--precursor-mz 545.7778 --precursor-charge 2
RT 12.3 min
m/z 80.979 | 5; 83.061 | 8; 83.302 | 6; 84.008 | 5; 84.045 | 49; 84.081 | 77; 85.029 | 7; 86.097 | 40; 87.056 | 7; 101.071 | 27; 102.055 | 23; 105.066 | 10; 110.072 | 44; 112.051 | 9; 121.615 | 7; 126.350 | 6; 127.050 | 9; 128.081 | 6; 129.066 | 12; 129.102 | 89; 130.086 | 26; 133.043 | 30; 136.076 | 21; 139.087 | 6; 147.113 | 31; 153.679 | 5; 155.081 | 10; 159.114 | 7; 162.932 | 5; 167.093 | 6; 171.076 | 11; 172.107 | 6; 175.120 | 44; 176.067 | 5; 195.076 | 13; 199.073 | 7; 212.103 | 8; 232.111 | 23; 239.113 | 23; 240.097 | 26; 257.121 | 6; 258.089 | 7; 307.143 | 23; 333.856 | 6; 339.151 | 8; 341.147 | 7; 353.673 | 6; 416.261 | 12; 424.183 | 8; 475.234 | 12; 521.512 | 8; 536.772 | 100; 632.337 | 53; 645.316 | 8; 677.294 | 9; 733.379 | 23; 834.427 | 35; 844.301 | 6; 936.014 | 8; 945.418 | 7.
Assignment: QQTTSEAVAR (99%)
Elemental formula: C43H75N15O18
Calculated mass: 1089.5415 Da
Precursor mass error: -0.4 ppm
Explained intensity: 39%
Bonds covered: 5 of 9
Organism: Giardia intestinalis
Measured neutral mass: 1089.541 Da
Residues the ladder does not order: S5-E6, A7-A9
Fragment annotation:
- 536.772: prec-H2O^2+
- 632.337: y6
- 84.045: imm E-H2O
- 175.120: y1
- 834.427: y8
- 101.071: a1
- 240.097: b2-NH3
- 239.113: b2-H2O
- 733.379: y7
- 102.055: imm E
- 416.261: y4
- 341.147: b3-NH3
- 257.121: b2

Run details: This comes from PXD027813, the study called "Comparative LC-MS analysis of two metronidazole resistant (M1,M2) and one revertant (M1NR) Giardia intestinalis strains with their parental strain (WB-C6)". The sample analysed here came from Giardia lamblia ATCC 50803. The protease used was trypsin. Measured on Q Exactive Plus (HCD).